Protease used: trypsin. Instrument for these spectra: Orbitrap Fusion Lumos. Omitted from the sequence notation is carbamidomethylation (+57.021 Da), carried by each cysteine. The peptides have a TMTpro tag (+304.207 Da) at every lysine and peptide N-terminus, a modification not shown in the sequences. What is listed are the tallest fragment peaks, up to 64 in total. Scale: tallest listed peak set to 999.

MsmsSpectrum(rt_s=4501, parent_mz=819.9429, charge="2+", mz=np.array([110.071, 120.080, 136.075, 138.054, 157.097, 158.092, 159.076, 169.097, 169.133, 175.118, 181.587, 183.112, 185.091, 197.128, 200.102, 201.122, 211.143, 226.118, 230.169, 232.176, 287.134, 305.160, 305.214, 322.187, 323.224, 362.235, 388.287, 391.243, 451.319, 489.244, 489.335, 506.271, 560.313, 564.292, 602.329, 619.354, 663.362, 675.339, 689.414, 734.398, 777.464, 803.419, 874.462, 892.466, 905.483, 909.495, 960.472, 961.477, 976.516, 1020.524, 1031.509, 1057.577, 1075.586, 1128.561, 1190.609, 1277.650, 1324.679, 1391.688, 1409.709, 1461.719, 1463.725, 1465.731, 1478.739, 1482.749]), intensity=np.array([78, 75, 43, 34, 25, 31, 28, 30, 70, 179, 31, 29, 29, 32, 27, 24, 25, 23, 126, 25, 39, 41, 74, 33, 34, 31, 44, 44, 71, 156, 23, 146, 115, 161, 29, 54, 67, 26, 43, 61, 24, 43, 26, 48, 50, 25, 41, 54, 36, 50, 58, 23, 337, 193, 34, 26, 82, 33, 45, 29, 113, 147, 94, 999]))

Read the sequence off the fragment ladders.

Precursor (2+) at m/z 819.9429: neutral mass 1637.871 Da.

For the y series, read from the C-terminus and start from water plus a proton (19.018):
y1 175.118: +156.100 = R
y2 322.187: +147.069 = F
y4 506.271: +184.084 = a gap consistent with P + S
y5 619.354: +113.083 = L/I
y(n) 905.483: +286.129 = a stretch that the mass alone does not identify
y(n) 976.516: +71.033 = A
y(n) 1075.586: +99.070 = V
y(n) 1190.609: +115.023 = D
y(n) 1277.650: +87.041 = S
Final y -> MH+: 361.23 = G with the terminal +304.21

b ladder, starting at 1.007 for a proton, read from the N-terminus:
b1 362.235: +361.228 = G with the terminal +304.21
b3 564.292: +202.057 = a gap consistent with D + S
b4 663.362: +99.070 = V
b5 734.398: +71.036 = A
b7 892.466: +158.068 = a gap consistent with A + S, or G + T
b8 1020.524: +128.058 = Q

The steps fix GSDVA<gap 158.068>QL<gap 184.084>FR, where a mass stands for residues that they leave open. I and L are not distinguished.

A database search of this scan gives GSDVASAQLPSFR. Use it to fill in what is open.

SA accounts for the 158.068 gap (calc. 158.069).
PS accounts for the 184.084 gap (calc. 184.085).
The peptide's calculated mass is 1637.870 Da.

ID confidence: 0.99
Assignments: {"175.118": "y1", "322.187": "y2", "506.271": "y4", "619.354": "y5", "905.483": "y8", "976.516": "y9", "1075.586": "y10", "1190.609": "y11", "1277.650": "y12", "362.235": "b1", "564.292": "b3", "663.362": "b4", "734.398": "b5", "892.466": "b7", "1020.524": "b8", "158.092": "y1-17", "305.160": "y2-17", "489.244": "y4-17", "602.329": "y5-17", "1057.577": "y10-18", "803.419": "b6-18", "874.462": "b7-18", "287.134": "int. SAQ", "120.080": "imm F", "305.214": "cleaved tag"}